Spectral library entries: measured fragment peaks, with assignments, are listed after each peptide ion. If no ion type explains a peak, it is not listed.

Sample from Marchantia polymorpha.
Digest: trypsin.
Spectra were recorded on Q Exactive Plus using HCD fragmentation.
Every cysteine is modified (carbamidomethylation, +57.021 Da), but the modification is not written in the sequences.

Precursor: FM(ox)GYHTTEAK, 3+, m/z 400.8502
102.055=3.8 (immonium E);
110.071=46.3 (immonium H);
120.081=100.0 (immonium F);
129.102=38.3 (y1-H2O+);
130.086=17.7 (y1-NH3+);
136.076=10.9 (immonium Y);
147.112=20.4 (y1+);
200.139=4.7 (y2-H2O+);
218.150=19.8 (y2+);
231.112=3.4 (b2-CH4SO+);
239.113=3.7 (int. HT);
334.671=4.9 (y6-H2O++);
343.677=6.6 (y6++);
358.149=2.9 (int. GYH);
444.715=3.0 (y8-H2O++);
448.238=5.2 (y4+);
453.717=7.7 (y8++);
518.230=3.2 (y9-H2O++);
527.239=6.1 (y9++);
549.286=10.7 (y5+);
668.331=2.9 (y6-H2O+);
686.348=5.9 (y6+)
Estimated probability: 99%

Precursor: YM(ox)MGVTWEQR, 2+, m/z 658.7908
101.071=4.2 (immonium Q);
102.055=3.5 (immonium E);
104.053=4.8 (immonium M);
136.075=51.4 (immonium Y);
158.092=2.5 (y1-NH3+);
175.118=19.7 (y1+);
183.112=3.0 (int. VT-H2O);
201.123=3.9 (int. VT);
247.107=12.7 (b2-CH4SO+);
258.145=3.2 (int. GVT);
260.140=2.6 (int. TW-CO);
279.083=3.6 (int. M(ox)M);
286.148=2.8 (y2-NH3+);
288.136=2.4 (int. TW);
303.176=16.2 (y2+);
311.105=41.4 (b2+);
378.145=3.1 (b3-CH4SO+);
389.186=2.5 (int. MGVT);
432.220=8.4 (y3+);
435.169=3.8 (b4-CH4SO+);
442.146=5.2 (b3+);
499.163=4.2 (b4+);
534.238=2.7 (b5-CH4SO+);
545.257=2.7 (y9-CH4SO++);
577.256=3.2 (y9++);
618.296=15.4 (y4+);
626.790=13.4 (parent-CH4SO++);
719.344=42.4 (y5+);
818.410=12.4 (y6+);
858.399=2.2 (y7-NH3+);
875.434=54.1 (y7+);
988.462=2.5 (y8-H2O+);
1006.474=100.0 (y8+);
1089.510=3.6 (y9-CH4SO+);
1153.509=2.2 (y9+)
Estimated probability: 99%

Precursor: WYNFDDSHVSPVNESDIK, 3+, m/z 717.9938
102.055=13.0 (immonium E);
110.071=26.6 (immonium H);
120.081=25.1 (immonium F);
129.102=57.4 (y1-H2O+);
130.086=14.8 (y1-NH3+);
136.076=40.4 (immonium Y);
147.113=31.9 (y1+);
159.091=100.0 (immonium W);
169.133=8.6 (int. PV-CO);
197.129=7.7 (int. PV);
225.097=8.7 (int. SH);
260.196=41.5 (y2+);
322.154=77.0 (a2+);
350.149=15.4 (b2+);
447.167=7.9 (b3-NH3+);
462.254=8.8 (y4+);
524.693=14.8 (b8-NH3++);
591.299=6.7 (y5+);
642.268=8.1 (int. PVNESD);
656.328=8.1 (y12++);
705.341=18.1 (y6+);
712.309=9.8 (parent-NH3+++);
713.845=7.9 (y13++);
771.356=8.4 (y14++);
844.890=19.5 (y15++);
893.403=11.6 (y16-NH3++);
901.461=42.1 (y8+);
901.912=48.5 (y16++);
983.443=28.4 (y17++);
988.492=69.3 (y9+);
1065.411=6.7 (b8+);
1087.565=24.9 (y10+)
Estimated probability: 99%

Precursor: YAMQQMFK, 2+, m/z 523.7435
101.071=4.1 (immonium Q);
104.053=11.8 (immonium M);
120.081=17.3 (immonium F);
129.102=19.0 (y1-H2O+);
130.086=9.2 (y1-NH3+);
136.075=100.0 (immonium Y);
147.112=16.4 (y1+);
207.112=42.7 (a2+);
235.107=21.8 (b2+);
257.124=3.3 (int. QQ);
260.105=6.0 (int. MQ);
294.180=7.8 (y2+);
388.164=7.5 (int. MQQ);
425.221=6.3 (y3+);
519.203=2.8 (int. MQQM);
536.252=3.7 (y4-NH3+);
553.274=5.5 (y4+);
664.310=7.5 (y5-NH3+);
681.337=9.4 (y5+);
812.377=28.6 (y6+);
883.414=18.7 (y7+)
Estimated probability: 99%

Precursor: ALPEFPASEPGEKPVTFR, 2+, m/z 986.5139
157.131=3.9 (a2+);
175.119=3.8 (y1+);
185.128=2.8 (b2+);
199.107=4.0 (int. PE-CO);
227.102=28.6 (int. PE);
282.180=1.6 (b3+);
374.170=26.4 (int. PEF);
383.228=1.9 (a4+);
385.170=3.7 (int. PASE);
411.223=7.2 (b4+);
412.219=1.7 (int. PGEK);
423.233=2.0 (y3+);
445.207=6.7 (int. EFPA);
515.786=2.8 (y9++);
530.296=8.6 (a5+);
542.258=4.2 (int. PEFPA);
558.291=10.3 (b5+);
619.355=10.2 (y5+);
629.292=2.2 (int. PEFPAS);
655.344=1.4 (b6+);
698.862=1.9 (y13-H2O++);
707.868=44.8 (y13++);
747.449=5.8 (y6+);
772.404=1.4 (y14-H2O++);
781.402=28.4 (y14++);
845.920=1.9 (y15++);
885.446=4.4 (y16-H2O++);
894.450=100.0 (y16++);
924.445=1.3 (b9-H2O+);
933.519=1.8 (y8+);
942.457=3.6 (b9+);
950.995=1.9 (y17++);
977.499=1.8 (parent-H2O++);
1030.565=45.1 (y9+);
1159.609=6.0 (y10+);
1246.642=8.9 (y11+);
1317.673=6.1 (y12+);
1396.710=1.5 (y13-H2O+);
1414.728=67.8 (y13+);
1561.793=5.9 (y14+);
1690.847=2.8 (y15+);
1787.893=2.8 (y16+)
Estimated probability: 99%